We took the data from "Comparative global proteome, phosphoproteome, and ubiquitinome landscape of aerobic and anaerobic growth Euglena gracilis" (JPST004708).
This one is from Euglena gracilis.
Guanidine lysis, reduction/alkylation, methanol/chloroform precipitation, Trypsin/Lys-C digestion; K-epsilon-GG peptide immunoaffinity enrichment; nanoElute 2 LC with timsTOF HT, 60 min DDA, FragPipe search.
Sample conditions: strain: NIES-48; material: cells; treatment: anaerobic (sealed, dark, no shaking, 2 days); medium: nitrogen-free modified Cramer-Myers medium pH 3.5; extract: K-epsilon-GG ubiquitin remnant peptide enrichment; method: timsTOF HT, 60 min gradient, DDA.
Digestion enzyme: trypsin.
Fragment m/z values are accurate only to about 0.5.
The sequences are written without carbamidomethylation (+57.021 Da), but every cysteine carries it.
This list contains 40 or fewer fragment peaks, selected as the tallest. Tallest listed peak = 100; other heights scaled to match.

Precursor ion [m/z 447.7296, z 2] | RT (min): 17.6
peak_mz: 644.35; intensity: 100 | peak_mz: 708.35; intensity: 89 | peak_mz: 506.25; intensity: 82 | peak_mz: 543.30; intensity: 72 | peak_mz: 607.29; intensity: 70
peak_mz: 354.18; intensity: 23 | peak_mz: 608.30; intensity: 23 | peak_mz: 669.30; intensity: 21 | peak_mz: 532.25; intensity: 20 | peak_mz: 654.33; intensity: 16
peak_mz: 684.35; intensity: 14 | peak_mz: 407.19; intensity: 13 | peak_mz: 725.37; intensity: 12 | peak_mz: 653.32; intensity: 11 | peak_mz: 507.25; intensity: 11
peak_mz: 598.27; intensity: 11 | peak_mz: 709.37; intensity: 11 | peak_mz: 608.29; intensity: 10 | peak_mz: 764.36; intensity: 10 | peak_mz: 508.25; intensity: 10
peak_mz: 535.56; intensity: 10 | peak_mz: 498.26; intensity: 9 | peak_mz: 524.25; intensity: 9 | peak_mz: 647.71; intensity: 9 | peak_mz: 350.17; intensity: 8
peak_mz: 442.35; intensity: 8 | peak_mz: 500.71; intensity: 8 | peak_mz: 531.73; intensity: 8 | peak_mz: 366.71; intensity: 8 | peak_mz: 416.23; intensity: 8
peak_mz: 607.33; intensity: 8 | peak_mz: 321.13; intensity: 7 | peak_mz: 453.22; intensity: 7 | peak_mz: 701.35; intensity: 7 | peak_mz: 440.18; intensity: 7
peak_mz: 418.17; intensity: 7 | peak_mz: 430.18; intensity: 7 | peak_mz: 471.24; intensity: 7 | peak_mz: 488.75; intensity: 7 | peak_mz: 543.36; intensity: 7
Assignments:
506.25,y4
607.29,y5
708.35,y6
418.17,y3-NH3
507.25,y4+i
709.37,y6+i
Shortlist:
1. WTTAM[Oxidation]LR, 0.95
Modifications: oxidation on M5 | Chemical formula: C39H63N11O11S | Cleavages seen: 3 of 6 | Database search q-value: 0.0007 | Measured neutral mass: 893.445 Da